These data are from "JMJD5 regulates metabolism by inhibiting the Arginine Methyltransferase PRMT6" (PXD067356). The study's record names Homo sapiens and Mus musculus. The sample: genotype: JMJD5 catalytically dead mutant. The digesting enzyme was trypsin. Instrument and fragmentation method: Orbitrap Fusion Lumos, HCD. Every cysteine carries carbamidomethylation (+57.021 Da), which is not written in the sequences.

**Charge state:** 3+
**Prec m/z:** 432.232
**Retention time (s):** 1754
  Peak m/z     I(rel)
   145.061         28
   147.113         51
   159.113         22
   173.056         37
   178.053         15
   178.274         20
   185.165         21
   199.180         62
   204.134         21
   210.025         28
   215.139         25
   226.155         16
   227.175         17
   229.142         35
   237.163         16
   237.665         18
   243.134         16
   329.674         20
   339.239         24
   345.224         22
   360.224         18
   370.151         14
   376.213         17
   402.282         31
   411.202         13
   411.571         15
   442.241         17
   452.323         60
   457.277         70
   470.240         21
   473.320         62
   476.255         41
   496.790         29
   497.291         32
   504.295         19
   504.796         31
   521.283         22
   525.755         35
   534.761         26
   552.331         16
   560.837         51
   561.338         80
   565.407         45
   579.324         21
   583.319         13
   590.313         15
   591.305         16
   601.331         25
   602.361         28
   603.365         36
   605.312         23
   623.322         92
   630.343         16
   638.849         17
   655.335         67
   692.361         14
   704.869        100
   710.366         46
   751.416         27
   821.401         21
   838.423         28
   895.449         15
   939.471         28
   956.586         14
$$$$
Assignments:
y1 +K	147.11
y4 +ERF	579.32
y5 +M	710.37
y6 +Q	838.42
y7 +T	939.47
y7(2+)	470.24
y8(2+) +E	534.76
y9(2+) +I	591.31
b2 +LI	227.18
y5-18	692.36
y6-17	821.40
y6-17(2+)	411.20
y8-18(2+)	525.76
a2	199.18
First choice: LIETQMERFK 0.99
PTMs: none | Bond coverage: 7 of 9 | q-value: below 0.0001 | Measured neutral mass: 1293.674 Da | Order not fixed by the main ion series: E7-F9